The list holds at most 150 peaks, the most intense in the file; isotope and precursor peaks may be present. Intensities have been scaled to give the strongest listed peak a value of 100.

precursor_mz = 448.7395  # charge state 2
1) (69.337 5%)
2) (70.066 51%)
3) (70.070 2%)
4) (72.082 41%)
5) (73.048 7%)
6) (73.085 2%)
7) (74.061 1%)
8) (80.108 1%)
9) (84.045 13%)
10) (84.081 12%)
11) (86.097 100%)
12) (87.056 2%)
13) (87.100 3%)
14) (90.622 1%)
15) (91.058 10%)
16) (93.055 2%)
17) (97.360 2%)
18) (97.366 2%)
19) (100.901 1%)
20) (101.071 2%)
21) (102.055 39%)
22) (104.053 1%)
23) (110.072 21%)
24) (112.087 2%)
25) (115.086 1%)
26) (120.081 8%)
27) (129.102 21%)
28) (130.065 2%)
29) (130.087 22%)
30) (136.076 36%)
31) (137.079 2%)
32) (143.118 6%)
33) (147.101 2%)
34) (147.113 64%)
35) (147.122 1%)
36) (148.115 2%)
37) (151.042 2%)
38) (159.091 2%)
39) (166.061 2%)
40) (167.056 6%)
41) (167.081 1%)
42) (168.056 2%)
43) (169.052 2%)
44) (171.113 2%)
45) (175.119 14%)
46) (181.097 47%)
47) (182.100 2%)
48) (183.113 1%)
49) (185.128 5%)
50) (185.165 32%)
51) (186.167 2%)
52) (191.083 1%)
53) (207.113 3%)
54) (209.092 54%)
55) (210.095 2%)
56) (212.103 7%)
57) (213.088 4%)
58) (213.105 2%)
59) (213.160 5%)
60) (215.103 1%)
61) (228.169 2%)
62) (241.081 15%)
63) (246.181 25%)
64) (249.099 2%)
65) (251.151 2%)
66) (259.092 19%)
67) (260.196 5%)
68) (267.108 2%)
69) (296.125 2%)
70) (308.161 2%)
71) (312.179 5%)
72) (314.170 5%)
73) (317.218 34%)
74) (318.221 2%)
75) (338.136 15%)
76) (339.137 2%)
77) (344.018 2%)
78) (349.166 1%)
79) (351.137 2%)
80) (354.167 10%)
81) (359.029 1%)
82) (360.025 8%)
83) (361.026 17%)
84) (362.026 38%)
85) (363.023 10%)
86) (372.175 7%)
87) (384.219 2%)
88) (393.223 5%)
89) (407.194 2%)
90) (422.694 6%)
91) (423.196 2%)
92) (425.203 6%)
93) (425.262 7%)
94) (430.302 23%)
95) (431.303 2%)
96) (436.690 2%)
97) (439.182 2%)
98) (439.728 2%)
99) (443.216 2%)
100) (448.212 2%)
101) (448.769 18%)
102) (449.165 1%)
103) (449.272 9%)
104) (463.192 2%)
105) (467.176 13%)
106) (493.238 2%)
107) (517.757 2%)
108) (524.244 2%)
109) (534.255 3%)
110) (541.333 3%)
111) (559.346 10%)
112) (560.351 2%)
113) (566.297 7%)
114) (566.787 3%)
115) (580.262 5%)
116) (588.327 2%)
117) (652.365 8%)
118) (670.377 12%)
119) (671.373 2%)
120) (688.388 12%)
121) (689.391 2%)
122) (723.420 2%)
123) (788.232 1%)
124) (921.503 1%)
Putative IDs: {"[Gln->pyro-Glu]-QPEELAVK": "99%"}
Modifications: cyclisation to pyroglutamate on the N-terminus
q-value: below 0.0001
Neutral mass: 895.464 Da
Fragment annotation: 70.066 imm. P | 72.082 imm. V | 73.085 imm. V 13C | 84.045 a1+ | 84.081 imm. K-NH3 | 86.097 imm. L/I | 87.100 imm. L/I 13C | 101.071 imm. Q | 102.055 imm. E | 129.102 y1-H2O+ | 130.087 y1-NH3+ | 143.118 internal-AV-CO | 147.113 y1+ | 148.115 y1+ 13C | 171.113 internal-AV | 181.097 a2+ | 182.100 a2+ 13C | 185.128 internal-LA | 191.083 b2-H2O+ | 209.092 b2+ | 210.095 b2+ 13C | 228.169 y2-H2O+ | 241.081 internal-EE-H2O | 246.181 y2+ | 259.092 internal-EE | 314.170 internal-ELA | 317.218 y3+ | 318.221 y3+ 13C | 338.136 b3+ | 339.137 b3+ 13C | 354.167 internal-EEL-H2O | 372.175 internal-EEL | 384.219 y7-H2O++ | 393.223 y7++ | 430.302 y4+ | 431.303 y4+ 13C | 439.182 a4+ | 443.216 internal-EELA | 467.176 b4+ | 541.333 y5-H2O+ | 559.346 y5+ | 560.351 y5+ 13C | 580.262 b5+ | 670.377 y6-H2O+ | 688.388 y6+ | 689.391 y6+ 13C

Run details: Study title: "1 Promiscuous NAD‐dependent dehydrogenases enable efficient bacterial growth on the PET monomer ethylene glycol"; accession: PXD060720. Taxonomy: Paracoccus denitrificans SD1. Recorded for this sample: material: cells. The protease here was trypsin. Instrument = Orbitrap Exploris 480; fragmentation = HCD.